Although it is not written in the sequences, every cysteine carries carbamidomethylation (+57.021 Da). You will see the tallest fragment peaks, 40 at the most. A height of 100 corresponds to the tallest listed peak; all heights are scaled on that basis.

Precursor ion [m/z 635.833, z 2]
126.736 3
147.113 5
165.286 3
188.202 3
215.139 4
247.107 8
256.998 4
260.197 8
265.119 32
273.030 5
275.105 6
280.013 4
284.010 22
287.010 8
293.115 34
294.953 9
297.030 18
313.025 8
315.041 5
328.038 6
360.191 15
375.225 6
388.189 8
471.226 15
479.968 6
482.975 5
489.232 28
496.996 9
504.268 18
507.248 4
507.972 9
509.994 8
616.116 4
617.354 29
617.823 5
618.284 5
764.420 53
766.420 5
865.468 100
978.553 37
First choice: EYITFLEDLK
Conf.: 99%
Next best: none close
PTMs: none
Theoretical neutral mass: 1269.6493 Da
Taxon: Homo sapiens
Measured neutral mass: 1269.651 Da
Ions assigned: {"147.11": "y1", "215.14": "int IT", "260.20": "y2", "265.12": "a2", "275.11": "b2-H2O", "293.12": "b2", "375.23": "y3", "388.19": "b3-H2O", "489.23": "b4-H2O", "504.27": "y4", "507.25": "b4", "617.35": "y5", "764.42": "y6", "865.47": "y7", "978.55": "y8"}

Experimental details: The sample under study is from Homo sapiens. These are HCD spectra.